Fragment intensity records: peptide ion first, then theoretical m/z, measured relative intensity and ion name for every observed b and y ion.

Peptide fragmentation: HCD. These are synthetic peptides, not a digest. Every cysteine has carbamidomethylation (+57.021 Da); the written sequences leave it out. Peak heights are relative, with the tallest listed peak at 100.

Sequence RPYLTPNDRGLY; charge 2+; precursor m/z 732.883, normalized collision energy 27
-----
182.081 17 y1
254.161 17 b2
295.165 5 y2
417.224 5 b3
508.288 100 y4
530.309 11 b4
557.294 65 b9^2
585.804 15 b10^2
623.315 3 y5
631.356 29 b5
642.346 45 b11^2
654.833 12 y11^2
834.410 23 y7
842.452 6 b7
935.458 14 y8
957.479 67 b8
1048.542 9 y9
1211.605 15 y10
1308.658 55 y11
-----

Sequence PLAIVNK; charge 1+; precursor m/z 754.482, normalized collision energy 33
-----
147.113 6 y1
211.144 24 b2
261.156 20 y2
282.181 100 b3
360.224 28 y3
395.265 64 b4
473.308 13 y4
494.334 23 b5
544.345 14 y5
608.377 5 b6
657.429 2 y6
-----

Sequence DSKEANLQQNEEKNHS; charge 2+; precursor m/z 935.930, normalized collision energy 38
-----
243.109 100 y2
331.161 22 b3
357.152 49 y3
460.204 74 b4
485.247 44 y4
531.241 56 b5
614.289 30 y5
645.284 19 b6
743.332 17 y6
758.368 14 b7
834.900 11 y14^2
857.375 31 y7
985.433 23 y8
1113.492 14 y9
1226.576 19 y10
1340.619 13 y11
1411.656 10 y12
-----

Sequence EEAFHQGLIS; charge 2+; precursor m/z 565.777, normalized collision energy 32
-----
106.050 27 y1
110.071 18 imm. H
219.134 29 y2
259.092 13 b2
330.130 4 b3
400.172 6 b7^2
614.257 15 b5
742.315 13 b6
799.337 46 b7
872.462 11 y8
912.421 100 b8
1025.505 6 b9
-----

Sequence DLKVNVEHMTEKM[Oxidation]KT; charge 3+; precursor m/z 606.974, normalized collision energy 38
-----
120.066 34 y1
229.118 43 b2
248.160 100 y2
357.213 25 b3
377.194 16 y6^2
395.196 39 y3
456.282 62 b4
468.251 53 b8^2
511.244 19 y8^2
523.291 30 y4
533.771 10 b9^2
570.325 95 b5
584.295 6 b10^2
652.333 17 y5
669.393 21 b6
682.321 30 y11^2
731.855 30 y12^2
753.381 44 y6
795.903 12 y13^2
798.436 32 b7
884.422 21 y7
935.495 9 b8
1021.481 11 y8
1066.535 7 b9
1150.523 5 y9
-----

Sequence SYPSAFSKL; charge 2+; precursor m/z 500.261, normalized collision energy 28
-----
132.102 7 y1
251.103 12 b2
260.197 2 y2
347.229 4 y3
375.213 100 y7^2
456.745 2 y8^2
494.297 4 y4
565.334 7 y5
652.366 14 y6
749.419 62 y7
868.420 3 b8
-----

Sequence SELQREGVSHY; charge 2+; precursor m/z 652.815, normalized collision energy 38
-----
182.081 8 y1
217.082 37 b2
319.140 52 y2
330.166 6 b3
406.172 19 y3
458.225 2 b4
488.236 2 y8^2
544.778 8 y9^2
562.262 11 y5
609.299 3 y10^2
614.326 13 b5
691.305 3 y6
743.368 7 b6
800.390 27 b7
847.406 10 y7
899.458 44 b8
975.464 9 y8
986.490 100 b9
1088.548 11 y9
1123.549 4 b10
-----

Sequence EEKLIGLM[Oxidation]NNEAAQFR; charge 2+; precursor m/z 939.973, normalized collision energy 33
-----
175.119 18 y1
259.092 8 b2
322.187 15 y2
387.187 31 b3
450.246 19 y3
500.271 99 b4
521.283 18 y4
592.320 24 y5
613.356 24 b5
670.377 5 b6
810.930 19 y14^2
835.406 5 y7
949.449 34 y8
1096.484 30 y9
1209.568 8 y10
1266.590 100 y11
1379.674 46 y12
-----

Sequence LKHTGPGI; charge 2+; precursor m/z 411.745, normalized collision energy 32
-----
132.102 72 y1
189.123 18 y2
242.186 31 b2
269.161 7 b5^2
286.176 99 y3
317.687 22 b6^2
343.198 44 y4
346.198 42 b7^2
355.203 61 y7^2
379.245 17 b3
444.245 24 y5
480.293 18 b4
537.314 35 b5
581.304 64 y6
634.367 4 b6
691.389 74 b7
709.399 100 y7
-----

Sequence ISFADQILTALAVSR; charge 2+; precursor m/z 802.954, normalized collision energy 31
-----
175.119 9 y1
201.123 10 b2
262.151 10 y2
348.192 5 b3
361.219 7 y3
419.229 4 b4
432.257 15 y4
534.256 3 b5
545.341 15 y5
616.378 22 y6
662.314 3 b6
717.425 59 y7
830.509 100 y8
943.594 43 y9
1071.652 9 y10
1186.679 13 y11
1257.716 8 y12
1404.785 3 y13
1491.817 2 y14
-----